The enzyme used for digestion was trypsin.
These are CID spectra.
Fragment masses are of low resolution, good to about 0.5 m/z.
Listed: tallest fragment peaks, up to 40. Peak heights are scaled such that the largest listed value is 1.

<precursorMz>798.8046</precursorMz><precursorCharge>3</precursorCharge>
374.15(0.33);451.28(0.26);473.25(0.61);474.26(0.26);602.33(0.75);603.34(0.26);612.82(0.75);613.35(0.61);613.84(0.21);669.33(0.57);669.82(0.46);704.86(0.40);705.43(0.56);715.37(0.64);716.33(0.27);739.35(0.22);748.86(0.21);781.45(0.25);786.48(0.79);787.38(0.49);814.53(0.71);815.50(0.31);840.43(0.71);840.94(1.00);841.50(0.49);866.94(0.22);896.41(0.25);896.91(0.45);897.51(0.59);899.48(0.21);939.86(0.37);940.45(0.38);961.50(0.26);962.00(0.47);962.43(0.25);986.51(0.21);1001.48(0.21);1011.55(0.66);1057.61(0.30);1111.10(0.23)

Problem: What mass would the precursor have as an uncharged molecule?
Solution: 2393.392 Da; that is (m/z − 1.00728) times 3.

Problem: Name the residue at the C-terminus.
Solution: R = arginine.

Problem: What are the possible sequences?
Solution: [TMTpro]-VLSPLPAGNALASLALEVQAR (secure)

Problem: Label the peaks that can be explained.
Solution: 374.15 is y3; 473.25 is y4; 602.33 is y5; 715.37 is y6; 786.48 is y7; 899.48 is y8; 986.51 is y9; 1057.61 is y10; 896.41 is y18(2+); 939.86 is y19(2+); 814.53 is b5; 612.82 is b10(2+); 669.33 is b11(2+); 704.86 is b12(2+); 748.86 is b13(2+); 840.94 is b15(2+); 897.51 is b16(2+); 962.00 is b17(2+); 1011.55 is b18(2+); 1111.10 is b20(2+); 739.35 is b13-18(2+); 474.26 is y4 M+1; 603.34 is y5 M+1; 716.33 is y6 M+1; 787.38 is y7 M+1; 815.50 is b5 M+1

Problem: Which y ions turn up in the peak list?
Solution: y3, y4, y5, y6, y7, y8, y9, y10, y18 and y19.